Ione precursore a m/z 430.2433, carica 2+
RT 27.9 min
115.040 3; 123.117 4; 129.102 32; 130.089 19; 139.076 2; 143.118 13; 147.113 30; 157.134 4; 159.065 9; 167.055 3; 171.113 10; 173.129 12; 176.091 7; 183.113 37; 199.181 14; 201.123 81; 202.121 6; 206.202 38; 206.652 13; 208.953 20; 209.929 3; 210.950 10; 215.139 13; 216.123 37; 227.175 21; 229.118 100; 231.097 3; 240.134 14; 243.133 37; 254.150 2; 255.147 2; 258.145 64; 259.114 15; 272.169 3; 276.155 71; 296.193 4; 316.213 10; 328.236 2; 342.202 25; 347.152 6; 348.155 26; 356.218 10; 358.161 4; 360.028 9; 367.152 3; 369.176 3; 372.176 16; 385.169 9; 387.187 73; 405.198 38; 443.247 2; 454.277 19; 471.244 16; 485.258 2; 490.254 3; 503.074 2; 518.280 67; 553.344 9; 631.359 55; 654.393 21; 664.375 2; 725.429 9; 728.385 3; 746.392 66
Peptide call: IDILEEK (very high, 99%)
Modified residues: none | Monoisotopic mass: 858.4698 Da | Precursor mass error: +2.6 ppm | Bond coverage: 6 of 6 | Species: Pyrococcus furiosus | Observed mass: 858.472 Da | Residues the ladder does not order: none
Fragment annotation:
mz,ion
147.11,y1
276.16,y2
405.20,y3
518.28,y4
631.36,y5
746.39,y6
229.12,b2
342.20,b3
129.10,y1-H2O
258.15,y2-H2O
387.19,y3-H2O
728.39,y6-H2O
201.12,a2
199.18,int(IL-CO)
215.14,int(LE-CO)
227.18,int(IL)
243.13,int(LE)
356.22,int(ILE)
372.18,int(LEE)
471.24,int(DILE)
485.26,int(ILEE)

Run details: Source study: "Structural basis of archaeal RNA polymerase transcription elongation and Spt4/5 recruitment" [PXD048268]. This sample is of Pyrococcus furiosus origin. Sample conditions: strain: HisOnly; material: His-tag affinity eluate from cell lysate; genotype: plasmid expressing 6xHis-tag only; treatment: pulldown bait: His-tag only (control); time: 12 hours growth; medium: half-strength SME with yeast extract, peptone, pyruvate; setting: 95 °C, anaerobic. enzyme=trypsin. Instrument used: Q Exactive HF.